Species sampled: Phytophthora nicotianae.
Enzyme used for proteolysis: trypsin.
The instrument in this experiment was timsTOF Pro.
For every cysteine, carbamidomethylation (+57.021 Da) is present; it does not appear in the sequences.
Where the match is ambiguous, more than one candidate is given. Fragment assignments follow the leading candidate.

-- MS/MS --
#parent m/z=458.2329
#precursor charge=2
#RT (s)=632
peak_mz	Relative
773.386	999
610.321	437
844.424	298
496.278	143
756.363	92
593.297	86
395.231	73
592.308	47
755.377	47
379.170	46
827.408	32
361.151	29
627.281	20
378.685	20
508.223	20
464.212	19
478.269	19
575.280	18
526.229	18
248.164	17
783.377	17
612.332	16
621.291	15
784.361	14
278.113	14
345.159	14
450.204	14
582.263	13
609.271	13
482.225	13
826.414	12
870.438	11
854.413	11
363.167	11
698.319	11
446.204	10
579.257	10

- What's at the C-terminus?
  Lysine, i.e. K.

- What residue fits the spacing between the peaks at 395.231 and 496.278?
  Gap: 101.047 | Match: threonine (T) | Residue mass: 101.048

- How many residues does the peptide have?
  It has 8 residues.

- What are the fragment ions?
  248.164 y2 | 278.113 int(YN) | 345.159 int(NTF-18) | 363.167 int(NTF) | 378.685 y6-17^2+ | 395.231 y3 | 450.204 int(AYNT) | 478.269 y4-18 | 496.278 y4 | 526.229 int(YNTF) | 592.308 y5-18 | 593.297 y5-17 | 610.321 y5 | 755.377 y6-18 | 756.363 y6-17 | 773.386 y6 | 826.414 y7-18 | 844.424 y7

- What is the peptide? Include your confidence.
  AAYNTFTK, high

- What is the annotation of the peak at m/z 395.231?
  m/z 395.231 is identified as y3, representing the last 3 residues (FTK), charge 1+.

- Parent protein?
  Lipid-binding serum glycoprotein N-terminal domain-containing protein (L914_04475, W2HC04), residues 268 to 275 (not unique: other genes encoding it, 1).

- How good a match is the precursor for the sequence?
  Error +1.6 ppm vs. calculated m/z 458.2322.

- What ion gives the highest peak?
  The identity of the m/z 773.386 peak is y6: the last 6 residues (YNTFTK), charge 1+.